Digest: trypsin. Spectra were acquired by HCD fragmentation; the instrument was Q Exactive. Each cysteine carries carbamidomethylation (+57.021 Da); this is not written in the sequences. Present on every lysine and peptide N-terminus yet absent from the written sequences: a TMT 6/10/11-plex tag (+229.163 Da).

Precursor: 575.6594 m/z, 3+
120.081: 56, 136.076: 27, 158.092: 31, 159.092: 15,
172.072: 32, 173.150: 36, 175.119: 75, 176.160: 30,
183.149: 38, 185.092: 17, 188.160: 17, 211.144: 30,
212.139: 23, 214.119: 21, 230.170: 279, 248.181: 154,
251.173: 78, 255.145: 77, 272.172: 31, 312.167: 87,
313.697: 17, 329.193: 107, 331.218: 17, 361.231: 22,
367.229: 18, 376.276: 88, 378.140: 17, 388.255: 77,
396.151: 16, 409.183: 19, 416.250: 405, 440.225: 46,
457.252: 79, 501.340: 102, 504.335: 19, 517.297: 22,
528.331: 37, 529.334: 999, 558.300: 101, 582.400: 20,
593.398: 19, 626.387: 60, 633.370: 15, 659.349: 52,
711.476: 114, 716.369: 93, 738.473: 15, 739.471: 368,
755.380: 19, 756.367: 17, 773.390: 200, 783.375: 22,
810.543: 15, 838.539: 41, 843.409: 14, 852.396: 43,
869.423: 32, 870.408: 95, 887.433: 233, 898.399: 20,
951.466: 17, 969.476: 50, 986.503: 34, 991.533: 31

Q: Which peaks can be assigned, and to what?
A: 175.12 y1+, 272.17 y2+, 329.19 y3+, 457.25 y4+, 558.30 y5+, 659.35 y6+, 716.37 y7+, 773.39 y8+, 887.43 y9+, 986.50 y10+, 416.25 b1+, 529.33 b2+, 626.39 b3+, 739.47 b4+, 838.54 b5+, 158.09 y1-NH3+, 255.15 y2-NH3+, 312.17 y3-NH3+, 440.23 y4-NH3+, 755.38 y8-H2O+, 756.37 y8-NH3+, 869.42 y9-H2O+, 870.41 y9-NH3+, 969.48 y10-NH3+, 388.26 a1+, 501.34 a2+, 711.48 a4+, 810.54 a5+, 172.07 NG internal, 183.15 IP-CO internal, 211.14 IP internal, 214.12 VN internal, 159.09 immonium W, 230.17 intact tag

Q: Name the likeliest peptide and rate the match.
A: WIPLVNGGTTQGPR [0.99]

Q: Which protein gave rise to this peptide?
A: Mitochondrial Rho GTPase 2 (RHOT2, Q8IXI1), residues 97 to 110.

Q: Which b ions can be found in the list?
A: b1, b2, b3, b4 and b5.

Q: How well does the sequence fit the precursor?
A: Calculated m/z 575.6597 implies an error of -0.5 ppm.

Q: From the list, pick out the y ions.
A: y1, y2, y3, y4, y5, y6, y7, y8, y9 and y10.